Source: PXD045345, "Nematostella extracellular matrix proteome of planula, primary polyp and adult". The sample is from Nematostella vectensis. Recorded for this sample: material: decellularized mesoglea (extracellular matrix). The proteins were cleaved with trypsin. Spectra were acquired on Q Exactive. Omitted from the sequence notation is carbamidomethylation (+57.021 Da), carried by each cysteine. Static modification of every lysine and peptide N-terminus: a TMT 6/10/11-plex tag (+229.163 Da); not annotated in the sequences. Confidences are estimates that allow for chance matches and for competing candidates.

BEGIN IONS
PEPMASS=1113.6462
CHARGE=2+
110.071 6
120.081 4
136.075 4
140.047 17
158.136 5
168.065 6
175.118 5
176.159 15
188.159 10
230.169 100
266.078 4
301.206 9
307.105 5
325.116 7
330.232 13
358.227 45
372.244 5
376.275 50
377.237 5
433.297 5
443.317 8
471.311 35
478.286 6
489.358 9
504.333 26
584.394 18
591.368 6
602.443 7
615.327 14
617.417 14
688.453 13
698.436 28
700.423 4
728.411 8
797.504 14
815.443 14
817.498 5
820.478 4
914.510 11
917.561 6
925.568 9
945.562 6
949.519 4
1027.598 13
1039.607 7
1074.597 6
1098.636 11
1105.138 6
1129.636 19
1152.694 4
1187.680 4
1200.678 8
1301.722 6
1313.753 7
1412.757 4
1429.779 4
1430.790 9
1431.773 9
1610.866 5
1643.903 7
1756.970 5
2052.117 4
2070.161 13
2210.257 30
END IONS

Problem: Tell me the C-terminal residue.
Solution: The residue is lysine (K).

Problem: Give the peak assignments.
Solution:
- cleaved tag, 230.169
- a1, 330.232
- b1, 358.227
- y1, 376.275
- a2, 443.317
- b2, 471.311
- y2, 504.333
- b3, 584.394
- y3, 617.417
- y4, 688.453
- b4, 698.436
- b5, 797.504
- y5, 817.498
- b6, 925.568
- y6, 945.562
- b7, 1039.607
- y7, 1074.597
- parent-NH3^2, 1105.138
- b8, 1152.694
- y8, 1187.680
- y9, 1301.722
- y10-NH3, 1412.757
- y10, 1429.779

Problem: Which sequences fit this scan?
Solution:
1) QILNVQNLEQEAIQK, probability 99%

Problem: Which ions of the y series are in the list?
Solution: y1, y2, y3, y4, y5, y6, y7, y8, y9 and y10.